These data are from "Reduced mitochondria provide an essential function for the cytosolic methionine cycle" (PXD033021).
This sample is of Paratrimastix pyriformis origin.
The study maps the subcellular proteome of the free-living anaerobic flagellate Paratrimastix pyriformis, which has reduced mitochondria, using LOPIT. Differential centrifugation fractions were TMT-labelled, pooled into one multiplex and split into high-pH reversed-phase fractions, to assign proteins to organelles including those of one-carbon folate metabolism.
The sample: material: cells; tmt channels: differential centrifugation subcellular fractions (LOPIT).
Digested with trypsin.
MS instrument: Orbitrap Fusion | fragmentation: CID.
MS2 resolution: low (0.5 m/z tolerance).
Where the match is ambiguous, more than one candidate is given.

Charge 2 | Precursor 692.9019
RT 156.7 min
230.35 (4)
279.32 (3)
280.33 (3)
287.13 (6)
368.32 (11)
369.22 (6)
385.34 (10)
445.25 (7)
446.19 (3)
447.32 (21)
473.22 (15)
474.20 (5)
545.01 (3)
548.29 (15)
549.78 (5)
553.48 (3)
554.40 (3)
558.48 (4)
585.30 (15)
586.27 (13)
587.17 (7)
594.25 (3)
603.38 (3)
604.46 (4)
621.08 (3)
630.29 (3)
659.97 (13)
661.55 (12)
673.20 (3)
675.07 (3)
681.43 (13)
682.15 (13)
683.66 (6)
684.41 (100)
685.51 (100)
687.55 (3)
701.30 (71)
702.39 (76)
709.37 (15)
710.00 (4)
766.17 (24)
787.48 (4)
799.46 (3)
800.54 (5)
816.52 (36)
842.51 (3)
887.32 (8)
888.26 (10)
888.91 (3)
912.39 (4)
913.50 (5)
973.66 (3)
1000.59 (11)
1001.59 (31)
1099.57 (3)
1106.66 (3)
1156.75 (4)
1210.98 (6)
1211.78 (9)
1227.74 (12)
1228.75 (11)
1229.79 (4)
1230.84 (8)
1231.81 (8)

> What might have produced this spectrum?
[+229.1629]-GWLDWIPLR [99%]

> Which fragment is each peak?
b1 (287.13); y3-NH3 (368.32); y3 (385.34); a2 (445.25); b2 (473.22); b2 iso1 (474.20); y8^2+ (549.78); a3 (558.48); y5 (684.41); b4 (701.30); y6 (799.46); b5 (887.32); y7 (912.39); b6 (1000.59)

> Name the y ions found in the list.
y3, y5, y6, y7 and y8.

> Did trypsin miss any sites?
Missed sites: 0.

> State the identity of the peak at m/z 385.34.
The peak at m/z 385.34 is y3: the last 3 residues (PLR), charge 1+.

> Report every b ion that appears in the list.
b1, b2, b4, b5 and b6.